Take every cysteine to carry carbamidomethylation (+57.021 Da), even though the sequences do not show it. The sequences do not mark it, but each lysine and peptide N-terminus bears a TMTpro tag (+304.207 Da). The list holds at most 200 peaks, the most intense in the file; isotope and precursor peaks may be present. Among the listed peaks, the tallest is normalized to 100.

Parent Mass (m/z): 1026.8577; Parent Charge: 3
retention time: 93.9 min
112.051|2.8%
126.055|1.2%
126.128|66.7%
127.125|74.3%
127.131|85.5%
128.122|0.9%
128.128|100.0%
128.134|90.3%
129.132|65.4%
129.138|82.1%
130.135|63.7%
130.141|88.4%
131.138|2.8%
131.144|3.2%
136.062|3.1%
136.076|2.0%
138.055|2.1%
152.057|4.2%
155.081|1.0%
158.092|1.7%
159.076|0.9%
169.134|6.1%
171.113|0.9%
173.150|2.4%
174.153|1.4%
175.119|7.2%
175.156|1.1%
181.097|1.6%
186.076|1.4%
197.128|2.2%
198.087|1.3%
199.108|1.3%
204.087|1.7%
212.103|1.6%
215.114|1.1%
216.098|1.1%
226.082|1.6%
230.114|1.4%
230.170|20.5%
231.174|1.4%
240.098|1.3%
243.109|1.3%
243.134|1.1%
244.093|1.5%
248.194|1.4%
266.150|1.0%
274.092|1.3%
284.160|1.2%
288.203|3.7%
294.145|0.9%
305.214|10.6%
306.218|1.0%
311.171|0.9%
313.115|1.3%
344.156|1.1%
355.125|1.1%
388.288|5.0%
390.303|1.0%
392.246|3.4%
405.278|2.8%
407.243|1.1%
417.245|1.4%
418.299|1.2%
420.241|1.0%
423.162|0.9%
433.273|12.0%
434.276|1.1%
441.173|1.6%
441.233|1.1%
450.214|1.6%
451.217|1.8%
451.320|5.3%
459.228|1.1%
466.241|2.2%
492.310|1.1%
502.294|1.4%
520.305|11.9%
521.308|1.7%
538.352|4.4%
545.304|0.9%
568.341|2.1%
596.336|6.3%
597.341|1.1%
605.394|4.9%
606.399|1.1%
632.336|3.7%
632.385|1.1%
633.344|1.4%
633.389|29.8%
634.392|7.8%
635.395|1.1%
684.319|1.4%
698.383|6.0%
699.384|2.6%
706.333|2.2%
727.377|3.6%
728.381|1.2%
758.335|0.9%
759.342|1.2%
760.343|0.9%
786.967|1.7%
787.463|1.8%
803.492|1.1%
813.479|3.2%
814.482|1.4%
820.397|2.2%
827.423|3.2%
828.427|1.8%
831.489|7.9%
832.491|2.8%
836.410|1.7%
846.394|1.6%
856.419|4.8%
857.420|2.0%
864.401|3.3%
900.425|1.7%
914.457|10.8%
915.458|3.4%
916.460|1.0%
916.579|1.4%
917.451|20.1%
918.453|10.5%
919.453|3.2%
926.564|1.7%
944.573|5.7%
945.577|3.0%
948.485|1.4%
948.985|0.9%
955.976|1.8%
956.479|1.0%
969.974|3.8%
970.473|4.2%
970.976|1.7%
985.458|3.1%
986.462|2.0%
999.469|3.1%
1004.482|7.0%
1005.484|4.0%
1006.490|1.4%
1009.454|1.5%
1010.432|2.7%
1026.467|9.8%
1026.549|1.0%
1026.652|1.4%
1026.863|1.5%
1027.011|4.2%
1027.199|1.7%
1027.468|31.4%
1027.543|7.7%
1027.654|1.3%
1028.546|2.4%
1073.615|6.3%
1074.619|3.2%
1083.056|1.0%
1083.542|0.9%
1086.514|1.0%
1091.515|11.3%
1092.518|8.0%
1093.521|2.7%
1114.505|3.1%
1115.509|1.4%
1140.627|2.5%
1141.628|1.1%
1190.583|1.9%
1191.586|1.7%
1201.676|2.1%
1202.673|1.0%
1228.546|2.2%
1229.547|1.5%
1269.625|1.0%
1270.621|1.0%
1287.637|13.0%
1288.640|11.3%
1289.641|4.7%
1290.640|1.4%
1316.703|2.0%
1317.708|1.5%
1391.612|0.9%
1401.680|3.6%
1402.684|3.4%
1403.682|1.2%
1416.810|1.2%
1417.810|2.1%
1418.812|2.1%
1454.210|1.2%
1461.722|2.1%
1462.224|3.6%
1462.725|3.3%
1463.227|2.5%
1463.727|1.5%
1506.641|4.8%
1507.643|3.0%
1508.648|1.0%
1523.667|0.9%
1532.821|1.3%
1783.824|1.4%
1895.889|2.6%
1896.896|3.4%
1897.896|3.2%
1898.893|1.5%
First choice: QYMEEENYDKIISECSK
P(correct): 99%
Modified residues: only the fixed ones; Elemental formula: C115[13C]21H215N25[15N]6O44S2; Calculated mass: 3077.5507 Da; Precursor error: +0.2 ppm; Bond coverage: 15 of 16; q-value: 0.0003; Protein match: Mitochondrial import receptor subunit TOM70 (TOMM70, O94826); Taxon: Homo sapiens; Precursor neutral mass: 3077.551 Da; Order taken from the database: none
Fragment matches: 128.128 = reporter | 128.134 = reporter | 130.141 = reporter | 127.131 = reporter | 129.138 = reporter | 127.125 = reporter | 126.128 = reporter | 129.132 = reporter | 130.135 = reporter | 433.273 = b1 | 914.457 = y5 | 305.214 = cleaved tag | 596.336 = b2 | 698.383 = y3 | 451.320 = y1 | 856.419 = b4 | 1506.641 = b9 | 538.352 = y2 | 970.473 = b10++ iso1 | 969.974 = b10++ | 727.377 = b3 | 915.458 = y5 iso1 | 827.423 = y4 | 131.144 = reporter | 985.458 = b5 | 1114.505 = b6 | 1507.643 = b9 iso1 | 405.278 = a1 | 131.138 = reporter | 699.384 = y3 iso1 | 1140.627 = y7 | 1228.546 = b7 | 568.341 = a2 | 136.076 = Y immonium | 986.462 = b5 iso1 | 857.420 = b4 iso1 | 828.427 = a4 | 787.463 = y8++ iso1 | 786.967 = y8++ | 970.976 = b10++ iso2 | 1027.199 = precursor+++ iso1 | 1229.547 = b7 iso1 | 1026.863 = precursor+++ | 1115.509 = b6 iso1 | 728.381 = b3 iso1 | 434.276 = b1 iso1 | 597.341 = b2 iso1 | 1141.628 = y7 iso1 | 1086.514 = a6 | 1083.056 = b12++ | 916.460 = y5 iso2 | 306.218 = cleaved tag iso1 | 1508.648 = b9 iso2 | 1391.612 = b8 | 128.122 = reporter

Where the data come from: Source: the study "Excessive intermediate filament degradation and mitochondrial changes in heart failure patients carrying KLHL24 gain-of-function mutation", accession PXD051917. The biological source of the sample is Homo sapiens. The protease here was trypsin. For these measurements the instrument was Orbitrap Exploris 480 and fragmentation was done by HCD.